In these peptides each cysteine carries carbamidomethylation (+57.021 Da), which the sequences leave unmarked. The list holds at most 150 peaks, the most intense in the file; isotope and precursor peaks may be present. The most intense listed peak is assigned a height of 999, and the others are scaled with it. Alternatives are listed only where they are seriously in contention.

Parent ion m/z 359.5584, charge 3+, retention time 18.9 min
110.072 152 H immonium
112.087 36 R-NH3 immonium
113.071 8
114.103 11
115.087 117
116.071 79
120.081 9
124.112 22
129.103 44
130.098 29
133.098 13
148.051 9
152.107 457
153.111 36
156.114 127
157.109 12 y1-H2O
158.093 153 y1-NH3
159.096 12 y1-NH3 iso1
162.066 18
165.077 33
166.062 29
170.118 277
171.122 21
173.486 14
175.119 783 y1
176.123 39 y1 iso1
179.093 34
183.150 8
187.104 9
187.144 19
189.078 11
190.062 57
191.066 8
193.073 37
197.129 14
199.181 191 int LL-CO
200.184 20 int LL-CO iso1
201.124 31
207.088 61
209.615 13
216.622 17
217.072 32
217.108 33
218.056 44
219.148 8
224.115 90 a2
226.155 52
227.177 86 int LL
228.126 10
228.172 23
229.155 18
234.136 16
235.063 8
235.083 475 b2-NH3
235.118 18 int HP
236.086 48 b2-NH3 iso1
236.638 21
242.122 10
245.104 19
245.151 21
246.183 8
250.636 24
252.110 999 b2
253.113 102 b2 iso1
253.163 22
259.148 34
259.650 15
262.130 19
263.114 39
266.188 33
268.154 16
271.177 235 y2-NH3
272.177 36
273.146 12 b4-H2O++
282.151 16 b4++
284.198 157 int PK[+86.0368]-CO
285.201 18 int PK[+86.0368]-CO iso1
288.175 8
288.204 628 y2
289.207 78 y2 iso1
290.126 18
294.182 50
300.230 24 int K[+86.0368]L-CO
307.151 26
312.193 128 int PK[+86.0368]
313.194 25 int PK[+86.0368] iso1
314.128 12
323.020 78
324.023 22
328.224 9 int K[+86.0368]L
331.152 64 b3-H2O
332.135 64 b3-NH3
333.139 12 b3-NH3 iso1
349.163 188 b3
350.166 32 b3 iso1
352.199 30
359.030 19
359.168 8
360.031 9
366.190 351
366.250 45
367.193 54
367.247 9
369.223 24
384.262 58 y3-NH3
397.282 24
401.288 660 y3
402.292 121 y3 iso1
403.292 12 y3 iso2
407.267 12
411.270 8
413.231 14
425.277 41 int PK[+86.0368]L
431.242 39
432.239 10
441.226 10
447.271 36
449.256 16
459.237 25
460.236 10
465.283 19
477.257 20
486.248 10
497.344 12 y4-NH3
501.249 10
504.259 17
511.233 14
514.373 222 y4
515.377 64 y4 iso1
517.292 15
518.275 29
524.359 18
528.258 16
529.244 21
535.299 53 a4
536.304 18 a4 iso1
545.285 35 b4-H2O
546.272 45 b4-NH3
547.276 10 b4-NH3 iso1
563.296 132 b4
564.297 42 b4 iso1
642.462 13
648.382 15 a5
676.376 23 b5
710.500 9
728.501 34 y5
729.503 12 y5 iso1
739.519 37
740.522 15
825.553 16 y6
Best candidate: NHPK[+86.0368]LLLR (confidence 90%)
Modified residues: hydroxyisobutyrylation on K4
Formula: C49H85N15O12
Mass error: +2.9 ppm
Intensity explained: 65%
Residues the ladder does not order: N1-H2

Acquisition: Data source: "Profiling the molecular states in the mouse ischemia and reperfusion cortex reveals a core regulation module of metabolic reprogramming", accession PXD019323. Organism(s): Mus musculus. Brain tissue lysed in 8 M urea, reduced, alkylated, trypsin digested; lactylpeptides enriched with pan anti-lactyllysine antibody beads; nanoLC (EASY-nLC 1000, 15 cm C18) on Q Exactive Plus, DDA top 12. The sample was digested using trypsin. For these measurements the instrument was Q Exactive Plus and fragmentation was done by HCD.